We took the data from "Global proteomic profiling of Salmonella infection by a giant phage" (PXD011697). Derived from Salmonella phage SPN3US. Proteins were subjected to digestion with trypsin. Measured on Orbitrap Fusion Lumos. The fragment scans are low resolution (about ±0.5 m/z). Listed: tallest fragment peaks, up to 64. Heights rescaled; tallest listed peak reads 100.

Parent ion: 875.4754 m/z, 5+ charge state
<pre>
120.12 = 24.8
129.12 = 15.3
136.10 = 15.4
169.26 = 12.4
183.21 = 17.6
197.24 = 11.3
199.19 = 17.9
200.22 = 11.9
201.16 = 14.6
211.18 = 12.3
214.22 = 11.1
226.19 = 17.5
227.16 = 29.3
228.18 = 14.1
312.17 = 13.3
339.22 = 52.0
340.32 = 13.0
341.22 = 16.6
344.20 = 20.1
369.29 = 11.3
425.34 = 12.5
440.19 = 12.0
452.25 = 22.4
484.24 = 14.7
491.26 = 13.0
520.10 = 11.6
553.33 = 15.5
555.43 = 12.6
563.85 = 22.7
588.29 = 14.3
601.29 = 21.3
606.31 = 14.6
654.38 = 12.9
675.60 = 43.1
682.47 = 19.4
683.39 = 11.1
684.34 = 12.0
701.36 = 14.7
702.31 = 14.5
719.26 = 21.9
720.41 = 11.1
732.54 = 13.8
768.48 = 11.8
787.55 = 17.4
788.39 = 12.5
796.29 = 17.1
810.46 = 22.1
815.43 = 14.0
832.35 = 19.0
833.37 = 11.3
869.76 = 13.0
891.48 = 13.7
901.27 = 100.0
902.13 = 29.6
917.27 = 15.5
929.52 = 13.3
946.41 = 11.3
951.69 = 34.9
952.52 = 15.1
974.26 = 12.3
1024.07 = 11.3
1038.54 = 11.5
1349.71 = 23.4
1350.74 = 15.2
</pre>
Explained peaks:
682.47  y(6)
810.46  y(7) +K
1038.54  y(9) +ID
1349.71  y(12) +PVD
675.60  y(12)++
901.27  y(16)++
951.69  y(17)++ +T
201.16  b(2) +EA
606.31  b(5) +YNQ
719.26  b(6) +L
832.35  b(7) +I
946.41  b(8) +N
341.22  y(3)-H2O
701.36  b(6)-H2O
120.12  F immonium
136.10  Y immonium
683.39  y(6) isotope
720.41  b(6) isotope
833.37  b(7) isotope
1350.74  y(12) isotope
Putative peptide: EAYNQLINPEPVM[+15.9949]FPTVADLNVTPLQLPVDIDKPILAIR
Certainty: 90%
Modified residues: oxidation on M13; Molecular formula: C200H322N48O59S; Monoisotopic mass: 4372.3392 Da; Explained intensity: 39%; Taxon: Salmonella phage